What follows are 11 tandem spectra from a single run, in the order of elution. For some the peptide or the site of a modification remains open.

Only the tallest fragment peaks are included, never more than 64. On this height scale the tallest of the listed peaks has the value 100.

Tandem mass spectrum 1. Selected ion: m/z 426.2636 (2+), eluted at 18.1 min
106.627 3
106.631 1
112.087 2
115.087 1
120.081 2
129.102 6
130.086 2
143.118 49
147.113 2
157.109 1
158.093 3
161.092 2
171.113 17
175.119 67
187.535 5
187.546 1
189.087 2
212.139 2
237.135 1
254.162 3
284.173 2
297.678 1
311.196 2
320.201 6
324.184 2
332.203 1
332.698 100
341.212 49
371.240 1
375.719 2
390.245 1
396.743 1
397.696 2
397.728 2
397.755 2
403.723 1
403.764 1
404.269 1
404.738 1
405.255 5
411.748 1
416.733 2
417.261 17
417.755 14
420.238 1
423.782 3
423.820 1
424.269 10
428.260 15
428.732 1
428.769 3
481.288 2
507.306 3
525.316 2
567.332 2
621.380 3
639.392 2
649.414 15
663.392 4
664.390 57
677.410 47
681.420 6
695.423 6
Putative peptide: GIPRGPVR (95%)
Formula: C37H66N14O9
Neutral mass: 850.513 Da
Identified fragments: {"y1": 175.119, "y3": 371.240, "y4": 428.260, "y6": 681.420, "y6²⁺": 341.212, "y7²⁺": 397.755, "b2": 171.113, "b4": 424.269, "b5": 481.288, "b7": 677.410, "y1-H2O": 157.109, "y1-NH3": 158.093, "y5-NH3": 567.332, "y5-NH3²⁺": 284.173, "y6-NH3": 664.390, "y6-NH3²⁺": 332.698, "a2": 143.118, "a7": 649.414, "prec-H2O²⁺": 417.261, "prec-NH3²⁺": 417.755, "int(PR)": 254.162, "int(PRGPV)": 507.306, "imm R-NH3": 112.087}

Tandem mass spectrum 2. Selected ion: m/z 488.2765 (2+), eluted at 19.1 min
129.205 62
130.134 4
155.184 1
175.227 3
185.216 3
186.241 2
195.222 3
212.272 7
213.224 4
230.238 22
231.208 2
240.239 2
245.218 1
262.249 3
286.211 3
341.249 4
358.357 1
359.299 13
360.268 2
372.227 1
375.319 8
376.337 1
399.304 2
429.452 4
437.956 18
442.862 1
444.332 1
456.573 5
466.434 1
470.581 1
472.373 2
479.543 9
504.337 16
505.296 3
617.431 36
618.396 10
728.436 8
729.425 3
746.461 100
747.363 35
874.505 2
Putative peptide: TKEIELSR (60%) or something else (40%)
Neutral mass: 974.538 Da
Identified fragments: {"y7": 874.505}

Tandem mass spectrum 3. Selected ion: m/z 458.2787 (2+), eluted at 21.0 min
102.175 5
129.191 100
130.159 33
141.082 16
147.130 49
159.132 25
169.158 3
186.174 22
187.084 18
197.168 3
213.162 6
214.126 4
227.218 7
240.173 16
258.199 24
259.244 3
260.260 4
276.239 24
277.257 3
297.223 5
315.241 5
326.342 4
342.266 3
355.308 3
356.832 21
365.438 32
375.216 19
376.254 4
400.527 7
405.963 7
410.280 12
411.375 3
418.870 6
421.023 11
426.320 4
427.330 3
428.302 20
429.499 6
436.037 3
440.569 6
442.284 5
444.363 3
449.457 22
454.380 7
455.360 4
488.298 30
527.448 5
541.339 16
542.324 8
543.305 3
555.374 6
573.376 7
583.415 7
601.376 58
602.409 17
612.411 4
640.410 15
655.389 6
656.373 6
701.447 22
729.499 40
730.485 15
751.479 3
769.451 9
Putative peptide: GEKLLVEK (90%)
Formula: C41H74N10O13
Neutral mass: 914.543 Da
Identified fragments: {"y6": 729.499, "b5": 541.339, "b6": 640.410, "b7": 769.451, "a6": 612.411}

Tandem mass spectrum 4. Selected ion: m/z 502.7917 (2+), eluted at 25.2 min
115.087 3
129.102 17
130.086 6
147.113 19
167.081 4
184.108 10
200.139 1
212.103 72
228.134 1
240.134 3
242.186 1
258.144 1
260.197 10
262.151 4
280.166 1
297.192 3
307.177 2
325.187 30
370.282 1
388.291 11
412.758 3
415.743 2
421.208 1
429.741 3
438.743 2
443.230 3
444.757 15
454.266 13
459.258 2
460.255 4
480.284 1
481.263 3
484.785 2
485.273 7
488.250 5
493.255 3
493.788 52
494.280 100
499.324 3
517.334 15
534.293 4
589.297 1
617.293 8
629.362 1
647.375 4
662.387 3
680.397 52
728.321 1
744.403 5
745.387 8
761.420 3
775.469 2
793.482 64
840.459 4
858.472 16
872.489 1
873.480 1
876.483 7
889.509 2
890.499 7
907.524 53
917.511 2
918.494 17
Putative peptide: PNLYEKLK (99%)
Formula: C47H77N11O13
Neutral mass: 1003.569 Da
Identified fragments: {"y1": 147.113, "y2": 260.197, "y3": 388.291, "y4": 517.334, "y5": 680.397, "y6": 793.482, "y7": 907.524, "y7²⁺": 454.266, "b2": 212.103, "b3": 325.187, "b4": 488.250, "b5": 617.293, "b6": 745.387, "b7": 858.472, "b7²⁺": 429.741, "y1-H2O": 129.102, "y1-NH3": 130.086, "y2-H2O": 242.186, "y3-H2O": 370.282, "y4-H2O": 499.324, "y5-H2O": 662.387, "y6-H2O": 775.469, "y7-H2O": 889.509, "y7-NH3": 890.499, "b3-H2O": 307.177, "b7-H2O": 840.459, "a2": 184.108, "a3": 297.192, "a4": 460.255, "a5": 589.297, "prec-H2O²⁺": 493.788, "prec-NH3²⁺": 494.280, "int(NL-CO)": 200.139, "int(NL)": 228.134, "int(EK-H2O)": 240.134, "int(EK)": 258.144, "int(YEK)": 421.208, "int(LYEK)": 534.293}

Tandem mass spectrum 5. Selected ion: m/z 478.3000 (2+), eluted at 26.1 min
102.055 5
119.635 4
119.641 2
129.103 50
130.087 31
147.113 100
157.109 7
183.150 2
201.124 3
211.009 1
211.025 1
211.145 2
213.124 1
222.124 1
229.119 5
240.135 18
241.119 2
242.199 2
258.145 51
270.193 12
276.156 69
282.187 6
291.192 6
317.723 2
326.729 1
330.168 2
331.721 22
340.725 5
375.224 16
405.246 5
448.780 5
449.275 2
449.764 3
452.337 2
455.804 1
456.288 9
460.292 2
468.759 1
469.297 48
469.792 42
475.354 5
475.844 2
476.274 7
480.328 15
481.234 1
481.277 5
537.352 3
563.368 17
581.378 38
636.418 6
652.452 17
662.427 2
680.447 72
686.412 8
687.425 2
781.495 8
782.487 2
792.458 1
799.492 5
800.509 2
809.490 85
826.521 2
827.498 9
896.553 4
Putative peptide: RLPLTVEK (99%)
Formula: C43H78N12O12
Neutral mass: 954.585 Da
Identified fragments: {"y1": 147.113, "y2": 276.156, "y3": 375.224, "y4": 476.274, "y6": 686.412, "y7": 799.492, "b2": 270.193, "b4": 480.328, "b5": 581.378, "b5²⁺": 291.192, "b6": 680.447, "b6²⁺": 340.725, "b7": 809.490, "b7²⁺": 405.246, "y1-H2O": 129.103, "y1-NH3": 130.087, "y2-H2O": 258.145, "b5-H2O": 563.368, "b5-H2O²⁺": 282.187, "b6-H2O²⁺": 331.721, "b7-NH3": 792.458, "a2": 242.199, "a4": 452.337, "a6": 652.452, "a7": 781.495, "prec-H2O²⁺": 469.297, "prec-NH3²⁺": 469.792, "int(LP-CO)": 183.150, "int(TV)": 201.124, "int(LP)": 211.145, "int(VE)": 229.119, "int(TVE)": 330.168, "imm E": 102.055}

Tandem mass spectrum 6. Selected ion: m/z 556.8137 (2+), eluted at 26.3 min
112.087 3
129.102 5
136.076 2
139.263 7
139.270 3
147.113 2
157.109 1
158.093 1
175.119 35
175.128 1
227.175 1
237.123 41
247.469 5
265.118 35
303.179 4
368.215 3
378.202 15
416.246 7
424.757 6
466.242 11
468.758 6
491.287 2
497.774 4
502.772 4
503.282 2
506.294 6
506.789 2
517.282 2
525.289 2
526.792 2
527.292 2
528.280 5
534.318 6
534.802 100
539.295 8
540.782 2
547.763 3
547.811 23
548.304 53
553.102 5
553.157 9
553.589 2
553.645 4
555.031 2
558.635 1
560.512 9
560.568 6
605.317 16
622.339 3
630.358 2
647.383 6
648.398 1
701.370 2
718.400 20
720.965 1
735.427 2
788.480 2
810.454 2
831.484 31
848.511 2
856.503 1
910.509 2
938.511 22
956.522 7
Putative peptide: TYLIRYQR (99%)
Formula: C51H81N15O13
Neutral mass: 1111.613 Da
Identified fragments: {"y1": 175.119, "y2": 303.179, "y3": 466.242, "y4": 622.339, "y5": 735.427, "y5²⁺": 368.215, "y6": 848.511, "y6²⁺": 424.757, "y7²⁺": 506.294, "b2": 265.118, "b3": 378.202, "b4": 491.287, "b5": 647.383, "b6": 810.454, "b7": 938.511, "y1-H2O": 157.109, "y1-NH3": 158.093, "y4-NH3": 605.317, "y5-NH3": 718.400, "y6-NH3": 831.484, "y6-NH3²⁺": 416.246, "y7-NH3²⁺": 497.774, "b5-NH3": 630.358, "a2": 237.123, "a7": 910.509, "prec-H2O²⁺": 547.811, "prec-NH3²⁺": 548.304, "int(LI)": 227.175, "imm R-NH3": 112.087, "imm Y": 136.076}

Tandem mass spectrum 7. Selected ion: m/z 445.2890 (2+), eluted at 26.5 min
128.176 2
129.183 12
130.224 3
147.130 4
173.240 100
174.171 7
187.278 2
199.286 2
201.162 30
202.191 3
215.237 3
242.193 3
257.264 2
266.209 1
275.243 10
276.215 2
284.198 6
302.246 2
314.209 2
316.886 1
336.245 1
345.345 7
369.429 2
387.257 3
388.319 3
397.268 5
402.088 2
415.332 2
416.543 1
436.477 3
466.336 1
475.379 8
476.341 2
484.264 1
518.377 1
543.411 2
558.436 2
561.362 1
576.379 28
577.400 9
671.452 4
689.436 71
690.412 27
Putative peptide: SILTSIKK (60%) or something else (40%)
Neutral mass: 888.563 Da
Identified fragments: {"y5": 576.379, "b3": 314.209, "y6-H2O": 671.452}

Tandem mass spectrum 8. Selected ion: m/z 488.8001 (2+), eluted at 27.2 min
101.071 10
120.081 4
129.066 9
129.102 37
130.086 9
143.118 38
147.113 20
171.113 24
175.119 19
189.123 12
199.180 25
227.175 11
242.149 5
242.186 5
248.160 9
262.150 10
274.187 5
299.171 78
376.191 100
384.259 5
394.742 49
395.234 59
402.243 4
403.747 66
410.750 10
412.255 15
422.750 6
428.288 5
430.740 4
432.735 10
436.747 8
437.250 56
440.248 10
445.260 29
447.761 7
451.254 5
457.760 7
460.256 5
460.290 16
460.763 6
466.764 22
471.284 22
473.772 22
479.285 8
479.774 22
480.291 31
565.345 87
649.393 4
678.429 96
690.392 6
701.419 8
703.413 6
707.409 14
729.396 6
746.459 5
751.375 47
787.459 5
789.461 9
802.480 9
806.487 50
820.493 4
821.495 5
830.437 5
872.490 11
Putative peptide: GLQIKYVR (99%)
Formula: C45H77N13O11
Neutral mass: 975.586 Da
Identified fragments: {"y1": 175.119, "y2": 274.187, "y3": 437.250, "y4": 565.345, "y5": 678.429, "y6": 806.487, "y6²⁺": 403.747, "y7²⁺": 460.290, "b2": 171.113, "b3": 299.171, "b4": 412.255, "b6": 703.413, "b7": 802.480, "y6-NH3": 789.461, "a2": 143.118, "a4": 384.259, "prec-NH3²⁺": 480.291, "int(LQ)": 242.149, "int(IK)": 242.186, "imm Q": 101.071}

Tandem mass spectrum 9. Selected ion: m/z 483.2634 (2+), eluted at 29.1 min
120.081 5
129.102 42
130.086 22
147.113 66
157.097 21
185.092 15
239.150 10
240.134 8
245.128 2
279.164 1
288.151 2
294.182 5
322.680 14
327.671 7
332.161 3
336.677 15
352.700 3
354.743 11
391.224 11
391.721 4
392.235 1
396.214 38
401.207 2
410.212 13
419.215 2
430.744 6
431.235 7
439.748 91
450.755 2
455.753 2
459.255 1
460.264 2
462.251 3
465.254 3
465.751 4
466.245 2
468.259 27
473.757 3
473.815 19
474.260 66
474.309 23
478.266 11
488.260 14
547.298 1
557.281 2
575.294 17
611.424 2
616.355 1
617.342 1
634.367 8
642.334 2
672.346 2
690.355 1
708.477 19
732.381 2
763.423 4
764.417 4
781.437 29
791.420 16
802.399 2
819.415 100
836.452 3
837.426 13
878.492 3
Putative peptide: SPFRSPFK (99%)
Formula: C46H68N12O11
Neutral mass: 964.512 Da
Identified fragments: {"y1": 147.113, "y2": 294.182, "y4": 478.266, "y5": 634.367, "y6": 781.437, "y6²⁺": 391.224, "y7": 878.492, "y7²⁺": 439.748, "b2": 185.092, "b3": 332.161, "b4": 488.260, "b5": 575.294, "b5²⁺": 288.151, "b6": 672.346, "b6²⁺": 336.677, "b7": 819.415, "b7²⁺": 410.212, "y1-H2O": 129.102, "y1-NH3": 130.086, "y5-H2O": 616.355, "y5-NH3": 617.342, "y6-H2O": 763.423, "y6-NH3": 764.417, "y7-H2O²⁺": 430.744, "y7-NH3²⁺": 431.235, "b5-H2O": 557.281, "b6-H2O²⁺": 327.671, "b7-H2O²⁺": 401.207, "a2": 157.097, "a4": 460.264, "a5": 547.298, "a7": 791.420, "prec-H2O²⁺": 474.260, "int(PF)": 245.128, "int(PFRSPF)": 732.381, "imm F": 120.081}

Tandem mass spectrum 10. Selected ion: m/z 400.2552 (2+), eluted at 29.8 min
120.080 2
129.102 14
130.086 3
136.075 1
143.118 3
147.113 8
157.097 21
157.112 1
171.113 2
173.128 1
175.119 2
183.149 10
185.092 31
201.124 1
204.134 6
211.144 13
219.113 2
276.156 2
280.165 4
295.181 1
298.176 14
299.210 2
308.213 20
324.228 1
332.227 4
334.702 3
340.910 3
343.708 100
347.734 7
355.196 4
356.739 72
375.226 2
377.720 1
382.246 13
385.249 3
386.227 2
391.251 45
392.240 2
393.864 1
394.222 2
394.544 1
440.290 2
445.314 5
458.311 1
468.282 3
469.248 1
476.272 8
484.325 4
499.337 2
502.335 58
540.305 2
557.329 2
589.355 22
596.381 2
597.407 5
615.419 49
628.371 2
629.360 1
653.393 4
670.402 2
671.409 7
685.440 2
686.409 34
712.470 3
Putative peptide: SPLGLKGK (99%)
Formula: C36H66N10O10
Neutral mass: 798.496 Da
Identified fragments: {"y1": 147.113, "y2": 204.134, "y3": 332.227, "y4": 445.314, "y5": 502.335, "y6": 615.419, "y6²⁺": 308.213, "y7": 712.470, "y7²⁺": 356.739, "b2": 185.092, "b3": 298.176, "b4": 355.196, "b5": 468.282, "b6": 596.381, "b7": 653.393, "y1-H2O": 129.102, "y1-NH3": 130.086, "b3-H2O": 280.165, "a2": 157.097, "a5": 440.290, "prec-H2O²⁺": 391.251, "int(LG-CO)": 143.118, "int(LG)": 171.113, "int(PL-CO)": 183.149, "int(PL)": 211.144, "int(GLK)": 299.210}

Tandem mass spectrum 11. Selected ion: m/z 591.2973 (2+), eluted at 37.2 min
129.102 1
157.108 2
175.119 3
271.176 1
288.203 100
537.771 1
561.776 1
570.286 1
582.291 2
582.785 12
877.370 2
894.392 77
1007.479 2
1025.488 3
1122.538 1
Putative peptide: RWYC[+57.0215]LDLR (90%)
Formula: C53H80N16O13S
Neutral mass: 1180.580 Da
Identified fragments: {"y1": 175.119, "y2": 288.203, "y7": 1025.488, "b6": 894.392, "b7": 1007.479, "y1-H2O": 157.108, "y2-NH3": 271.176, "b6-NH3": 877.370, "prec-H2O²⁺": 582.291, "prec-NH3²⁺": 582.785}

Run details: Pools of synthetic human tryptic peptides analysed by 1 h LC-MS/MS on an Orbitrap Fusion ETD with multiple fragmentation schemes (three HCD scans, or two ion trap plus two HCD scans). Conditions of this sample: run type: standard. The fragmentation method was HCD. These are synthetic peptides, not a digest.